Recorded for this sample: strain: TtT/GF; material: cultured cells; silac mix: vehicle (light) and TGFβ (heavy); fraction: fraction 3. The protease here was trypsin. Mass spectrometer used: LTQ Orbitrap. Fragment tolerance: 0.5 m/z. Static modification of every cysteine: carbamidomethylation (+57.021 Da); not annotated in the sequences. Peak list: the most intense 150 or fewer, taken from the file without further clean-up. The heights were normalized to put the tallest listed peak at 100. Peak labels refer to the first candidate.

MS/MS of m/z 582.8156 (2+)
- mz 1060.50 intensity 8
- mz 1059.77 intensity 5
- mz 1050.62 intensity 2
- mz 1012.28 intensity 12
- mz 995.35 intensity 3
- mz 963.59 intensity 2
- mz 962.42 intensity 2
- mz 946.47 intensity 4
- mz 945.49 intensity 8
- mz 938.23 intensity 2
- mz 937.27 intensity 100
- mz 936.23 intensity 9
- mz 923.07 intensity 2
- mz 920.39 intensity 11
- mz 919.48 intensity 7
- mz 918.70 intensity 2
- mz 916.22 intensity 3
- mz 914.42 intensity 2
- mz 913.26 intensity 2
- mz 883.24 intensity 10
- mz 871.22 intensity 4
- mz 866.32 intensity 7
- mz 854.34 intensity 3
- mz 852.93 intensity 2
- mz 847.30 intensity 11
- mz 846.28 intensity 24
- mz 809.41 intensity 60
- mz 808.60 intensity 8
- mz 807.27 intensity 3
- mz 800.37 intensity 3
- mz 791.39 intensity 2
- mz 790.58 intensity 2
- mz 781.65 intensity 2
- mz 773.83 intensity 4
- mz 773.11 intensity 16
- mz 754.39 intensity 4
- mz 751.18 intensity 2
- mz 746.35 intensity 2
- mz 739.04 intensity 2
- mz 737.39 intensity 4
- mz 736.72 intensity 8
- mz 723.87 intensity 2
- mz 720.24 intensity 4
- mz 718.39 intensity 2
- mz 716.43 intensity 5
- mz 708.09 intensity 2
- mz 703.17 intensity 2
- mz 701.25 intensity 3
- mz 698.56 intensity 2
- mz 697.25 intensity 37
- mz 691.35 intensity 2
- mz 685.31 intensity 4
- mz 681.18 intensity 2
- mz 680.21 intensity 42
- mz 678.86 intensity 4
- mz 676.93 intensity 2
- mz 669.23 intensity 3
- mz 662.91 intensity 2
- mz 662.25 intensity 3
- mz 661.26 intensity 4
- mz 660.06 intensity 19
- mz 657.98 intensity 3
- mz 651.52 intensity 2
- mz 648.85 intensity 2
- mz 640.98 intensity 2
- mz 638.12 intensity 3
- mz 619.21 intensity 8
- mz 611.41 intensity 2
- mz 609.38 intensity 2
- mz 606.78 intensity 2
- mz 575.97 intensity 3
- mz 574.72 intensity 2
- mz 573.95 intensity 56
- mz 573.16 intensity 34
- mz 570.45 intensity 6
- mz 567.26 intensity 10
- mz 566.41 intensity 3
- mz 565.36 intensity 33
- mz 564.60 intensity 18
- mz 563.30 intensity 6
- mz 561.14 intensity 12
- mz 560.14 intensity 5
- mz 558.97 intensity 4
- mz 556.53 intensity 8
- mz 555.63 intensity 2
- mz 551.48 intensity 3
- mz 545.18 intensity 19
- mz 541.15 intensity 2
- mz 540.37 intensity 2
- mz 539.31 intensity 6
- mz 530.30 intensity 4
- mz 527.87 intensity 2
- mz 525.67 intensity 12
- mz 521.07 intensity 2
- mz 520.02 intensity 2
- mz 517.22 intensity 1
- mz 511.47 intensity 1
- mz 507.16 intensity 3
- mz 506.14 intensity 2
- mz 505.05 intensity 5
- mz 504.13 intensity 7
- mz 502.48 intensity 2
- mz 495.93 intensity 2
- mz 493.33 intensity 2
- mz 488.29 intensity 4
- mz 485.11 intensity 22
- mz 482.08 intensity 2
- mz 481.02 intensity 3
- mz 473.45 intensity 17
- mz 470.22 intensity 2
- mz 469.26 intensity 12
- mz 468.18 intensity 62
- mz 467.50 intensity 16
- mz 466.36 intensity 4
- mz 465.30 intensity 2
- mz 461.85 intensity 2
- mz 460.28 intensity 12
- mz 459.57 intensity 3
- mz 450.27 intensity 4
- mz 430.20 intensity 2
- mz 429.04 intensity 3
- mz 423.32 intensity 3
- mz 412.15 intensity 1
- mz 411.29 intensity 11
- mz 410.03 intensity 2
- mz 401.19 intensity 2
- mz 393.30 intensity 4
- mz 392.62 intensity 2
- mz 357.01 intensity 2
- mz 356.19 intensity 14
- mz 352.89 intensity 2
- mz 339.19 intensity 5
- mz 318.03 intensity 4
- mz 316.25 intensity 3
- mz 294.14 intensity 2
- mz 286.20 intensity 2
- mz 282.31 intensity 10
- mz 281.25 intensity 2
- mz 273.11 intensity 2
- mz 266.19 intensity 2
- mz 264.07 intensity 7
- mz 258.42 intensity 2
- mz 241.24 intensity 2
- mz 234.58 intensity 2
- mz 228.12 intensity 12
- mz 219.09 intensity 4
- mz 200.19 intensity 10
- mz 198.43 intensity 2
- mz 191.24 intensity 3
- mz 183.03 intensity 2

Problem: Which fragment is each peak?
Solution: 411.29 -> y_3, 468.18 -> y_4, 680.21 -> y_6, 809.41 -> y_7, 937.27 -> y_8, 525.67 -> y_9(2+), 228.12 -> b_2, 356.19 -> b_3, 485.11 -> b_4, 697.25 -> b_6, 754.39 -> b_7, 883.24 -> b_8, 1012.28 -> b_9, 264.07 -> y_2-H2O, 563.30 -> y_5-H2O, 791.39 -> y_7-H2O, 919.48 -> y_8-H2O, 920.39 -> y_8-NH3, 460.28 -> y_8-H2O(2+), 339.19 -> b_3-NH3, 567.26 -> b_5-NH3, 737.39 -> b_7-NH3, 866.32 -> b_8-NH3, 995.35 -> b_9-NH3, 200.19 -> a_2, 282.31 -> y_2 or y_5-H2O(2+), 573.95 -> parent-H2O(2+), 357.01 -> b_3 M+1, 412.15 -> y_3 M+1, 469.26 -> y_4 M+1, 681.18 -> y_6 M+1, 938.23 -> y_8 M+1

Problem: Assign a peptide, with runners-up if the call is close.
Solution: NLQEVLGEEK[Label:13C(6)] - 0.99

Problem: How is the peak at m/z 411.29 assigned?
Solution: m/z 411.29 is labelled y_3, which refers to the last 3 residues (EEK), charge 1+.